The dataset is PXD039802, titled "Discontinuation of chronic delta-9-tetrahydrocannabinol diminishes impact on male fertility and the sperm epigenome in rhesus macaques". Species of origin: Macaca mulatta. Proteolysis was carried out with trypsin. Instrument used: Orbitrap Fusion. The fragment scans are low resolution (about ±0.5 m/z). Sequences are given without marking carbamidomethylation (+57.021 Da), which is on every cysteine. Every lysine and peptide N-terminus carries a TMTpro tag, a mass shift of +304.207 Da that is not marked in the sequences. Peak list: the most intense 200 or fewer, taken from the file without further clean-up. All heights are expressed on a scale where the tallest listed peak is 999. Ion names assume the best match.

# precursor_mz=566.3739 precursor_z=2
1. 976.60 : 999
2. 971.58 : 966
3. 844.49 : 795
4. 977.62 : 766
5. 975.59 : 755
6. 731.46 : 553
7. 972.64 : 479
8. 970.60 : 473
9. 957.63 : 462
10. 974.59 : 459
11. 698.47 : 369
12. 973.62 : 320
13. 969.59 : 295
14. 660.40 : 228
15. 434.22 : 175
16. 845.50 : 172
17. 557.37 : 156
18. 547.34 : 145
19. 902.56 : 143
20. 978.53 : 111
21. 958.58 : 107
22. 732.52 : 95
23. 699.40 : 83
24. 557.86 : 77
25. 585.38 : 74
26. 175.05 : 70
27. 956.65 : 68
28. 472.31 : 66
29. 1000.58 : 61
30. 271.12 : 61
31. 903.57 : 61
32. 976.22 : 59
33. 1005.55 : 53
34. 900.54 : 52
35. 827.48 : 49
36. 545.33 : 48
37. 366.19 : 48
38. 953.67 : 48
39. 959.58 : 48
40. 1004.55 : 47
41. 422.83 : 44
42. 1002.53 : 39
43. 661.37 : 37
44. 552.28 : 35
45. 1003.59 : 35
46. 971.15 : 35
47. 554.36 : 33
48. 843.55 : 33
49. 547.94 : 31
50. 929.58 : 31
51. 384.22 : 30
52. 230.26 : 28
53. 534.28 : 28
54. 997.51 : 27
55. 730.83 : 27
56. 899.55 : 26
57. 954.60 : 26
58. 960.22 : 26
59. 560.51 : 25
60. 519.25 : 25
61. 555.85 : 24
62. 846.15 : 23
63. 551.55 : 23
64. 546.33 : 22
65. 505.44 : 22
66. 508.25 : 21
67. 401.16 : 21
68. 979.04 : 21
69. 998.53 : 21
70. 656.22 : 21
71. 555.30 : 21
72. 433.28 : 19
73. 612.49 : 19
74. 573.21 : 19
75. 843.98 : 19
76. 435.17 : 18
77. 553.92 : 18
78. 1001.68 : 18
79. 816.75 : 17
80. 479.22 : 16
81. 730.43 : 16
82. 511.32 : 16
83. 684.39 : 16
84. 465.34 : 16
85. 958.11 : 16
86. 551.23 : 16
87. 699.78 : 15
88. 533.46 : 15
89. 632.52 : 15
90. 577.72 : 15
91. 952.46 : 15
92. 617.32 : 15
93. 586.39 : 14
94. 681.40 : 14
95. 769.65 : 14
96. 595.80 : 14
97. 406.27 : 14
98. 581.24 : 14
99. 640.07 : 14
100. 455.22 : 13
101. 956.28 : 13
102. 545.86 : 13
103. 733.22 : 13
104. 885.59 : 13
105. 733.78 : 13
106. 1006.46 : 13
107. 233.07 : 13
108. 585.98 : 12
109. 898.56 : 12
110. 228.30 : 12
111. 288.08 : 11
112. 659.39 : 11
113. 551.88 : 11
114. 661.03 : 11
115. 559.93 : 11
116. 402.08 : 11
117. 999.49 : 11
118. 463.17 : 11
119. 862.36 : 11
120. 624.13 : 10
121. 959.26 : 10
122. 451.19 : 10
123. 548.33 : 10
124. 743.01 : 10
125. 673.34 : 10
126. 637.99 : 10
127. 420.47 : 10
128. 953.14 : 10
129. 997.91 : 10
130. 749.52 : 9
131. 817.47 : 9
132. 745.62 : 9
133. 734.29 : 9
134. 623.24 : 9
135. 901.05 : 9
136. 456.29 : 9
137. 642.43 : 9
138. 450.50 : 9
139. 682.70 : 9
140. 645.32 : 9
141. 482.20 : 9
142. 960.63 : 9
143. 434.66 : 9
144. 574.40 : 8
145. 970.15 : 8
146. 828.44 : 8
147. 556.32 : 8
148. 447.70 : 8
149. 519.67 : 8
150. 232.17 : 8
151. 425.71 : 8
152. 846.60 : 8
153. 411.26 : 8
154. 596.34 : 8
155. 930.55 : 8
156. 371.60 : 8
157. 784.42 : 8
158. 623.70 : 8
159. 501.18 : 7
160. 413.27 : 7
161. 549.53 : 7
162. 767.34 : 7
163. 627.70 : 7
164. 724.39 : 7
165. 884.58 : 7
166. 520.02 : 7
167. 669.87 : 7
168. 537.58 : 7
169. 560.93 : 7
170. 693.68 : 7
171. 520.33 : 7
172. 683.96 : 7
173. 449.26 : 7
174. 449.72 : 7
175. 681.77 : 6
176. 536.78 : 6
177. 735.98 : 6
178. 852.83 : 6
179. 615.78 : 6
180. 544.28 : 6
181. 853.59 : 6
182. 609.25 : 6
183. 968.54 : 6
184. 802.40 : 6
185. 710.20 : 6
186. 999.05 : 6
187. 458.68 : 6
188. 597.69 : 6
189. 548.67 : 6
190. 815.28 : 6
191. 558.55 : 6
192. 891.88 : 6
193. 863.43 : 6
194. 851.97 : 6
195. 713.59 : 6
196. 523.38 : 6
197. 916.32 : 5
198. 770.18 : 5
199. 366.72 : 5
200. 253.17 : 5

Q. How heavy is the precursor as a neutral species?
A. M = (m/z − 1.00728) × 2 = 1130.733 Da.

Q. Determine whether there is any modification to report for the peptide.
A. No modification to report.

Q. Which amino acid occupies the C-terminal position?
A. Arginine, R.

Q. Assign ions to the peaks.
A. 175.05 = y1, 472.31 = y4, 585.38 = y5, 698.47 = y6, 434.22 = b1, 547.34 = b2, 660.40 = b3, 731.46 = b4, 844.49 = b5, 957.63 = b6, 271.12 = y2-17, 384.22 = y3-17, 519.25 = a2, 929.58 = a6, 557.37 = parent-18^2, 699.40 = y6 isotope, 732.52 = b4 isotope, 845.50 = b5 isotope

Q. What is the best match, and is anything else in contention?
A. ELLALIR (98%)

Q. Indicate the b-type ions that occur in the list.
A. b1, b2, b3, b4, b5 and b6.